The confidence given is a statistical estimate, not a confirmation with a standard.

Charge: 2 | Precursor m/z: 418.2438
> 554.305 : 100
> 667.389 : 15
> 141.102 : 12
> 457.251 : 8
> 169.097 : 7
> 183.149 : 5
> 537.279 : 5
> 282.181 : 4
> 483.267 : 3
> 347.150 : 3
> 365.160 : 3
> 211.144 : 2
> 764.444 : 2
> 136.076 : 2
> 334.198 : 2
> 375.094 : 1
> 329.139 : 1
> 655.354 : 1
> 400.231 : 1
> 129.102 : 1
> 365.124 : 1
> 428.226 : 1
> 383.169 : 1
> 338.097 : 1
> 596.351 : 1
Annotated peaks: y4 400.231 | y5 457.251 | y6 554.305 | y7 667.389 | y7²⁺ 334.198 | y8 764.444 | b2 169.097 | b3 282.181 | y6-NH3 537.279 | a2 141.102 | PL-CO internal 183.149 | PL internal 211.144
Leading candidate: APLPGGPRA (prob. 99%)
Modified residues: none; Theoretical neutral mass: 834.4712 Da; Mass error: +2.2 ppm; Bond coverage: 5 of 8; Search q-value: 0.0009; Taxon: Homo sapiens; Residues the ladder does not order: G6-A9

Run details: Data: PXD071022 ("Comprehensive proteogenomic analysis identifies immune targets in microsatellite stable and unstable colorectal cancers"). The sample was prepared from Homo sapiens. Recorded for this sample: material: primary tumor tissue (large intestine); clinical group: mucinous adenocarcinoma; extract: HLA class I peptides (W6/32 immunoprecipitation). Digestion enzyme: none used. Spectra from Orbitrap Ascend.